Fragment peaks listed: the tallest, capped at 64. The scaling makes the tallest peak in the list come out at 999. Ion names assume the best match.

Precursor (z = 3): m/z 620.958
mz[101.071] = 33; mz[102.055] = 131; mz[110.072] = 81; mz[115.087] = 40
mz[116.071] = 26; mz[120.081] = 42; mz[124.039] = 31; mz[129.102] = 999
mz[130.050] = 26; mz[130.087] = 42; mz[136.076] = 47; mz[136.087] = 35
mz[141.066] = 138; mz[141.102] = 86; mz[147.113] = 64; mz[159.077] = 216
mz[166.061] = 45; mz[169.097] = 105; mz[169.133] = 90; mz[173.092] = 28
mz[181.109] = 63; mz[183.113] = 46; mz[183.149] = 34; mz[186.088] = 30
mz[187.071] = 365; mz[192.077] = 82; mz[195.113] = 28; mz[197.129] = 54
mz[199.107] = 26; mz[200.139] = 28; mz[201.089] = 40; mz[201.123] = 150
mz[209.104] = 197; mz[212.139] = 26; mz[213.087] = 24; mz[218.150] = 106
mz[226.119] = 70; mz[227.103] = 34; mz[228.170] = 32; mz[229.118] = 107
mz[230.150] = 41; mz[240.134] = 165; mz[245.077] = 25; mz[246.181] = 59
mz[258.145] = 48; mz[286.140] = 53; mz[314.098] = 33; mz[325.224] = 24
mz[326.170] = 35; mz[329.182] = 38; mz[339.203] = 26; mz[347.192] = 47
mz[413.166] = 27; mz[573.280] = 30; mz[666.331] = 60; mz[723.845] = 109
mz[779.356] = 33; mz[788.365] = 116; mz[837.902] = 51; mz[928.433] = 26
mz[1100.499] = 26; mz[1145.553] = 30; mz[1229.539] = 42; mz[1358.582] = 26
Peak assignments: 218.150 [y2+] | 347.192 [y3+] | 1145.553 [y10+] | 573.280 [y10++] | 666.331 [y12++] | 723.845 [y13++] | 788.365 [y14++] | 837.902 [y15++] | 187.071 [b2+] | 286.140 [b3+] | 200.139 [y2-H2O+] | 201.123 [y2-NH3+] | 329.182 [y3-H2O+] | 779.356 [y14-H2O++] | 159.077 [a2+] | 258.145 [a3+] | 101.071 [imm. Q] | 102.055 [imm. E]
What it could be: {"GEVEDSVQEARNAEEKA": "fairly confident"}
Modified residues: none
Bonds covered: 7 of 16
Stretches of unproven order: G1-E2, S6-V7, Q8-E14, K16-A17

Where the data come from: Biological source: Siniperca chuatsi. Digestion enzyme: none used. Instrument = Q Exactive HF; fragmentation = HCD.